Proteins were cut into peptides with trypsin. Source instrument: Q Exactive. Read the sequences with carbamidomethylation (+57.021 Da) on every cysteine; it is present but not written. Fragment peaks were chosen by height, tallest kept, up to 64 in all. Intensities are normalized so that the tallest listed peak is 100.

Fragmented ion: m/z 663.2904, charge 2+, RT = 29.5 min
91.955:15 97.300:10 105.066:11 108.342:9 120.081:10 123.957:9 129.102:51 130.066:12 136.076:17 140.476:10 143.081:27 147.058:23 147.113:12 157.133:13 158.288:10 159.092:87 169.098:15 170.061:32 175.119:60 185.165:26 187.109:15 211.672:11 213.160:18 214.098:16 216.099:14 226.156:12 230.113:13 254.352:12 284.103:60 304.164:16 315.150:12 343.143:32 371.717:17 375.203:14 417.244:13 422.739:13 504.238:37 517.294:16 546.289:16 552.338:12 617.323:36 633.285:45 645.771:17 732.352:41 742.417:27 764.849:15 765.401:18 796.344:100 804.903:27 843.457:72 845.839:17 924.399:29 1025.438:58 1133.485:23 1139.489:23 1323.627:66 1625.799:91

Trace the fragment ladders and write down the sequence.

Since the precursor at m/z 663.2904 has charge 2+, its neutral mass is 1324.566 Da.

The y ladder begins at 19.018 (water plus a proton) and is read from the C-terminus:
y1 175.119: +156.101 = R
y2 304.164: +129.045 = E
y3 375.203: +71.039 = A
y4 504.238: +129.035 = E
y5 633.285: +129.047 = E
y6 796.344: +163.059 = Y
y7 924.399: +128.055 = Q
y8 1025.438: +101.039 = T
y9 1139.489: +114.051 = N
Delta mass, final y ion to intact peptide (MH+): 186.08 = W

The peptide in the match is WNTQYEEAER, at 1324.568 Da by calculation.

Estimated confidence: very strong
Peak assignments:
mz,ion
136.076,Y immonium
159.092,W immonium
175.119,y1
284.103,b2-NH3
304.164,y2
375.203,y3
504.238,y4
633.285,y5
796.344,y6
924.399,y7
1025.438,y8
1139.489,y9